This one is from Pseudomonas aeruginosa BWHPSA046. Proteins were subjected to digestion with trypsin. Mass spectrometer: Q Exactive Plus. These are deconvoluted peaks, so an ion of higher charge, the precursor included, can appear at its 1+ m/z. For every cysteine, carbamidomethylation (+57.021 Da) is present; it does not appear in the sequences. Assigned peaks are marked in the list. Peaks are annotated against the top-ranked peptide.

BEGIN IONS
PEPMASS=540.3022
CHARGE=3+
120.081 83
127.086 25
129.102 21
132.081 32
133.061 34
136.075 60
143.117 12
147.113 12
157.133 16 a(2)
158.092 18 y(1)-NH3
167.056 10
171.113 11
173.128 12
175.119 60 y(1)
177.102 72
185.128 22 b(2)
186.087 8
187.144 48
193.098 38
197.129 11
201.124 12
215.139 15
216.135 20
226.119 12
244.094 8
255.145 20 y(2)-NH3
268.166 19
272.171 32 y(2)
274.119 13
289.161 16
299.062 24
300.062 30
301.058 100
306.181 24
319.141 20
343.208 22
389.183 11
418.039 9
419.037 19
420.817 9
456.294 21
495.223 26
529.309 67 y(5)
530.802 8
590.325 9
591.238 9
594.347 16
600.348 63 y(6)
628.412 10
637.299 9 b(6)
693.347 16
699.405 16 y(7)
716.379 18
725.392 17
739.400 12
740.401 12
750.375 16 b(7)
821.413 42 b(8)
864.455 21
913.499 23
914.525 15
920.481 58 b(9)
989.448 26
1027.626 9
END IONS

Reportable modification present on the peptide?
The answer is no.

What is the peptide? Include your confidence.
LAGEHELAVVAGSLPR [0.99]